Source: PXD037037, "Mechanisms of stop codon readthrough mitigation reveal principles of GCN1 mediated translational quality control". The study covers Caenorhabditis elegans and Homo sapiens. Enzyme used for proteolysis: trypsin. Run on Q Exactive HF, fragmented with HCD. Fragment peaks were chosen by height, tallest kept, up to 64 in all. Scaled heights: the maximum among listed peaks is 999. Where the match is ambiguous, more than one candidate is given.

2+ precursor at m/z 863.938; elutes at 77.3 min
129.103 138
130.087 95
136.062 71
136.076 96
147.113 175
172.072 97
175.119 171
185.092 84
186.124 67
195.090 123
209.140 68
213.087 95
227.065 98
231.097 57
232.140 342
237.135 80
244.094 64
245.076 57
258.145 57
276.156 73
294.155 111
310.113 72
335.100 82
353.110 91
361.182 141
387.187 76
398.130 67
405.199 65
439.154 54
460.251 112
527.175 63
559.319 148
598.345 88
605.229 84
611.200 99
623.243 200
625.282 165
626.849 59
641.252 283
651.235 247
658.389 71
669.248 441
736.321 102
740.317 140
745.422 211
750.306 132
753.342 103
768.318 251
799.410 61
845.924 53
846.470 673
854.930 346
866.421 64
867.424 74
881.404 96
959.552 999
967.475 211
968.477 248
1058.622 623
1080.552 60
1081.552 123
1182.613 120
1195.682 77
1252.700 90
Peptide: ETEDGHVITSVVVEGR (0.99)
Mods: none; Molecular formula: C72H119N21O28; Theoretical neutral mass: 1725.8533 Da; Explained intensity: 65%; Cleavages seen: 14 of 15; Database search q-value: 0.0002; Protein match: Uncharacterized protein byn-1 (byn-1, Q20932); Protein's organism: Caenorhabditis elegans; Residues the ladder does not order: E3-D4
Fragment matches: [(175.119, "y1"), (232.140, "y2"), (361.182, "y3"), (460.251, "y4"), (559.319, "y5"), (658.389, "y6"), (745.422, "y7"), (846.470, "y8"), (959.552, "y9"), (1058.622, "y10"), (1195.682, "y11"), (598.345, "y11(2+)"), (1252.700, "y12"), (626.849, "y12(2+)"), (799.410, "y15(2+)"), (231.097, "b2"), (669.248, "b6"), (768.318, "b7"), (881.404, "b8"), (213.087, "b2-H2O"), (651.235, "b6-H2O"), (750.306, "b7-H2O"), (641.252, "a6"), (740.317, "a7"), (854.930, "p-H2O(2+)"), (209.140, "HV-CO internal"), (237.135, "HV internal"), (294.155, "GHV internal"), (310.113, "DGH internal"), (439.154, "EDGH internal")]
Likely interfering peptide: EDGNETITIQGYEEK, charge 2, m/z 863.40; its peaks: y1 147.113, b2 245.076, y2 276.156, y3 405.199, y5 625.282, y6 753.342, y7 866.421, y8 967.475, y9 1080.552